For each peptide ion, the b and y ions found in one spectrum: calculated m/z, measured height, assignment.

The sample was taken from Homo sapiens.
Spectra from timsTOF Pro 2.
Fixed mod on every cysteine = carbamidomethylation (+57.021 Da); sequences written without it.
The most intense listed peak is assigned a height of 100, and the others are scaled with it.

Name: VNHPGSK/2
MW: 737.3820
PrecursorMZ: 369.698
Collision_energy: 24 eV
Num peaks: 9
234.145 84 y2+
291.166 57 y3+
351.178 37 b3+
388.219 100 y4+
448.230 30 b4+
505.252 25 b5+
525.278 51 y5+
592.284 40 b6+
639.321 67 y6+

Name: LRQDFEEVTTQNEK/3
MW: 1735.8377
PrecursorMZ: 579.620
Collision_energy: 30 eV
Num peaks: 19
257.143 29 b4++
270.192 15 b2+
276.155 18 y2+
310.156 34 y5++
390.198 83 y3+
395.198 13 b6++
410.214 13 y7++
459.719 40 b7++
513.278 36 b4+
518.257 38 y4+
559.777 8 b9++
619.305 79 y5+
660.346 41 b5+
720.352 100 y6+
789.389 27 b6+
819.421 27 y7+
918.432 46 b7+
948.463 17 y8+
1017.500 14 b8+

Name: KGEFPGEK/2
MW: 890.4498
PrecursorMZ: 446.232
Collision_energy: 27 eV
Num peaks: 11
276.155 15 y2+
315.166 20 b3+
333.177 8 y3+
430.230 65 y4+
462.235 38 b4+
559.287 13 b5+
577.298 30 y5+
616.309 18 b6+
706.341 32 y6+
745.352 18 b7+
763.362 100 y7+

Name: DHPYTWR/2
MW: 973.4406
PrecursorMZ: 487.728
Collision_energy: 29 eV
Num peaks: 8
253.093 22 b2+
361.198 6 y2+
462.246 14 y3+
614.257 1 b5+
625.309 15 y4+
722.362 100 y5+
800.336 5 b6+
859.421 1 y6+

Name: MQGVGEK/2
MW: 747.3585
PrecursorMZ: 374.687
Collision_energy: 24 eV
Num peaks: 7
260.106 15 b2+
276.155 25 y2+
317.128 7 b3+
333.177 30 y3+
432.245 20 y4+
489.267 99 y5+
617.325 100 y6+

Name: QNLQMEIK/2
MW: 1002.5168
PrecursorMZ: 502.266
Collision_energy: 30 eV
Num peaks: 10
243.109 12 b2+
260.197 26 y2+
356.193 45 b3+
389.239 16 y3+
484.251 32 b4+
520.280 100 y4+
648.339 51 y5+
761.423 12 y6+
857.419 6 b7+
875.466 6 y7+

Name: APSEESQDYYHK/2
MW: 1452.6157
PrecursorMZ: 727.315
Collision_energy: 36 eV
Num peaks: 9
385.172 73 b4+
514.214 16 b5+
601.246 63 b6+
610.298 100 y4+
725.325 90 y5+
853.384 33 y6+
940.416 52 y7+
1069.458 36 y8+
1285.533 16 y10+

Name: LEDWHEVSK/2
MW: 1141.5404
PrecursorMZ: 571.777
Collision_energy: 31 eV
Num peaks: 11
234.145 65 y2+
243.134 52 b2+
358.161 90 b3+
462.256 67 y4+
599.315 100 y5+
681.299 32 b5+
785.394 54 y6+
810.342 68 b6+
900.421 30 y7+
909.410 14 b7+
1029.464 54 y8+

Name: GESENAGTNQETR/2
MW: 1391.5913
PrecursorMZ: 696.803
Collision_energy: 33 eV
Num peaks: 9
274.103 87 b3+
405.209 49 y3+
533.268 84 y4+
588.226 87 b6+
647.311 78 y5+
805.380 100 y7+
876.417 65 y8+
990.460 44 y9+
1119.503 44 y10+

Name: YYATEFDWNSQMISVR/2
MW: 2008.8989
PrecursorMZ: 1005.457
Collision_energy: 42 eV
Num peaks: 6
361.219 33 y3+
398.171 100 b3+
474.303 48 y4+
628.261 25 b5+
890.357 9 b7+
934.477 22 y8+

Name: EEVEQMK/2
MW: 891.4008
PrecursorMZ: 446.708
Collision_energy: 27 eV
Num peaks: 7
259.092 41 b2+
278.153 25 y2+
358.161 17 b3+
406.212 37 y3+
535.254 100 y4+
634.323 76 y5+
763.365 14 y6+